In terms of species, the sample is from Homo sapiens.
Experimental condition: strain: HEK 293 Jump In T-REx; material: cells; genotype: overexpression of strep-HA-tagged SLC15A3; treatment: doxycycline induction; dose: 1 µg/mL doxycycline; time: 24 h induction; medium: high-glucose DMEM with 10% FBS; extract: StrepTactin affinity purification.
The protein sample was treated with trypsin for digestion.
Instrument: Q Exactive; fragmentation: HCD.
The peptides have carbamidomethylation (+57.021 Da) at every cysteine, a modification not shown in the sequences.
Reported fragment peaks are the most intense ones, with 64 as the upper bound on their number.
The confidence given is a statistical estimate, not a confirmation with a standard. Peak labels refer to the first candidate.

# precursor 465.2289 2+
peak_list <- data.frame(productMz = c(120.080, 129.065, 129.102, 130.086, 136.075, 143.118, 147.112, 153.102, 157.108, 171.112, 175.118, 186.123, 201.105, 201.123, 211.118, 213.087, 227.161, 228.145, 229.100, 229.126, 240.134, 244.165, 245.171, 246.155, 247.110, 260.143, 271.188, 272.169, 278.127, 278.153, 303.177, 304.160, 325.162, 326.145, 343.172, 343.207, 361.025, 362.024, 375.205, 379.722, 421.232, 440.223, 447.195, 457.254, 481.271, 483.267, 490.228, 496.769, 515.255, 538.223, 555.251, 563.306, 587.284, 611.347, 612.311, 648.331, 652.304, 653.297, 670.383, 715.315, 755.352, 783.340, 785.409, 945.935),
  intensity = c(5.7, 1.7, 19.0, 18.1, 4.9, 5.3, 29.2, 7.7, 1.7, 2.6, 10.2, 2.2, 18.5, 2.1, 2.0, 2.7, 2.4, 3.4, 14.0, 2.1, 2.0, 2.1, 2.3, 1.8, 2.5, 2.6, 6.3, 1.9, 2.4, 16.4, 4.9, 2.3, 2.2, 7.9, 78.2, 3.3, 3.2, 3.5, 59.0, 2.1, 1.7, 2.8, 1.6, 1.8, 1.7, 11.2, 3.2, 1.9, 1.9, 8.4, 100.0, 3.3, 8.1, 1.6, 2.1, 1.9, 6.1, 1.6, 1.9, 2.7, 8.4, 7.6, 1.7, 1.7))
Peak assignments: [(129.10, "y1-H2O"), (130.09, "y1-NH3"), (147.11, "y1"), (201.11, "int(PM-CO)"), (211.12, "b2-NH3"), (213.09, "int(DP)"), (228.15, "b2"), (229.10, "int(PM)"), (260.14, "y2-H2O"), (278.13, "b5^2"), (278.15, "y2"), (325.16, "b3-H2O"), (326.15, "b3-NH3"), (343.17, "b3"), (375.21, "y3"), (440.22, "b4"), (490.23, "y4"), (538.22, "b5-NH3"), (555.25, "b5"), (587.28, "y5"), (652.30, "b6"), (755.35, "a7"), (783.34, "b7")]
Possible sequences:
#1 RADPDPMK: 0.99
Monoisotopic mass: 928.4437 Da; Mass error: -0.4 ppm; Protein: Disintegrin and metalloproteinase domain-containing protein 17 (ADAM17, P78536); Position in protein: 215-222; Neutral mass: 928.443 Da; Residues the ladder does not order: R1-A2